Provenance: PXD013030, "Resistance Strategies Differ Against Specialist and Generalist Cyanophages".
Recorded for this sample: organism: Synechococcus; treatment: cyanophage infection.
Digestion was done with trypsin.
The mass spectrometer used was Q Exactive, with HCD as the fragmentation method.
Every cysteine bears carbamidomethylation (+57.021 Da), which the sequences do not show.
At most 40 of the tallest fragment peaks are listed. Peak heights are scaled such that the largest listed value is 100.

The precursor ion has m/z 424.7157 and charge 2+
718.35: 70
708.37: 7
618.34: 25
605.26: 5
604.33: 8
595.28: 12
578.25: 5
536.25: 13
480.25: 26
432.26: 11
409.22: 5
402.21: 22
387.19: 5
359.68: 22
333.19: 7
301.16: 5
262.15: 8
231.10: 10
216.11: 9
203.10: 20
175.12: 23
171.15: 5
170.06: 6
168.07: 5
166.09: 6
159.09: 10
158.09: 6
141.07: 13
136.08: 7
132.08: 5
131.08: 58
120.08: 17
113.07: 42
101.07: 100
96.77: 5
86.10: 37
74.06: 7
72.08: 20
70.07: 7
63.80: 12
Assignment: TEWVSAR
Probability correct: 0.90
Mods: none; Matched intensity: 21%; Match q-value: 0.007
Explained peaks:
imm V	72.08
a1+	74.06
y1-NH3+	158.09
imm W	159.09
y1+	175.12
a2+	203.10
b2+	231.10
y5-NH3++	301.16
y3+	333.19
y4+	432.26
y5+	618.34